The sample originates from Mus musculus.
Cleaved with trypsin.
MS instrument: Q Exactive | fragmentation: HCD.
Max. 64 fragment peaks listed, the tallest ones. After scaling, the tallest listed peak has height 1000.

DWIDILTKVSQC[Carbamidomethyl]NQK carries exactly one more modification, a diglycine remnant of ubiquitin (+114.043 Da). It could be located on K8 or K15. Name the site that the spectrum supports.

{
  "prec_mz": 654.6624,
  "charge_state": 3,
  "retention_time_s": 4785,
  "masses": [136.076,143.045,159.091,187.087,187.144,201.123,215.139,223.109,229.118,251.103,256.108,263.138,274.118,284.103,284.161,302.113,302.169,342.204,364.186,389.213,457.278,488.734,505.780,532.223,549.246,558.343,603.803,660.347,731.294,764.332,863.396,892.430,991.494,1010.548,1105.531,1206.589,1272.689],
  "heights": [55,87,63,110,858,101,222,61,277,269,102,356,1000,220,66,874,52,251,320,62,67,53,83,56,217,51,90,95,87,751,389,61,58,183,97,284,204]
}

Site: K8. Peptide: DWIDILTK[GG]VSQC[Carbamidomethyl]NQK. It is K8, and not K15, that fits y4 at 549.246, y6 at 764.332 and y7 at 863.396.

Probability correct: 0.99
Ions assigned: 274.118: a2, 302.113: b2, 187.144: LT-CO internal, 764.332: y6, 863.396: y7, 1206.589: y9, 229.118: ID internal, 342.204: IDI internal, 215.139: LT internal, 284.103: b2-H2O, 549.246: y4, 201.123: ID-CO internal, 1105.531: y8, 660.347: y10^2, 603.803: y9^2, 457.278: LTK[GG] internal, 159.091: imm(W), 389.213: y3, 532.223: y4-NH3